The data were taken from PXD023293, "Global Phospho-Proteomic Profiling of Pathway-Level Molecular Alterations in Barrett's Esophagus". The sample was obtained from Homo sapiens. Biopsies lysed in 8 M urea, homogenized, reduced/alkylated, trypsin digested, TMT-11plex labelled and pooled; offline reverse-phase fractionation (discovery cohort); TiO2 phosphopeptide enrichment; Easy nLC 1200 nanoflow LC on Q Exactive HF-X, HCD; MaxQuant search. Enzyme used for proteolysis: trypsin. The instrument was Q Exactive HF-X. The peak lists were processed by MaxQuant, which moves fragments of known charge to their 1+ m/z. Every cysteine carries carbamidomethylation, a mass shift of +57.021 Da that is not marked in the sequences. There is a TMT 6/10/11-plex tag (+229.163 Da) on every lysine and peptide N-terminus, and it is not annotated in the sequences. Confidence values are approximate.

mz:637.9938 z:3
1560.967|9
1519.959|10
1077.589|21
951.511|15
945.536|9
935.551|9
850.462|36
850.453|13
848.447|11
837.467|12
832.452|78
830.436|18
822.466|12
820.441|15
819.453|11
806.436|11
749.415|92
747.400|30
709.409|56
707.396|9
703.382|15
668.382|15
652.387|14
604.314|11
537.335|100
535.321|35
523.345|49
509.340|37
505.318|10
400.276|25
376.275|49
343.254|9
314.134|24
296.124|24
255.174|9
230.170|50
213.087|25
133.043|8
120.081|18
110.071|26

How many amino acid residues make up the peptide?
Number of residues: 12.

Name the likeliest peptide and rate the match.
1. TADSVFCPHYEK (firm, 99%)

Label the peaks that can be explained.
376.275 (y1 +K); 505.318 (y2 +E); 668.382 (y3 +Y); 604.314 (b4); 703.382 (b5 +V); 850.453 (b6 +F); 110.071 (imm. H); 120.081 (imm. F); 133.043 (imm. C(cam)); 230.170 (tag ion)

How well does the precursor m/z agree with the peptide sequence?
The calculated m/z is 637.9940, so the error is -0.3 ppm.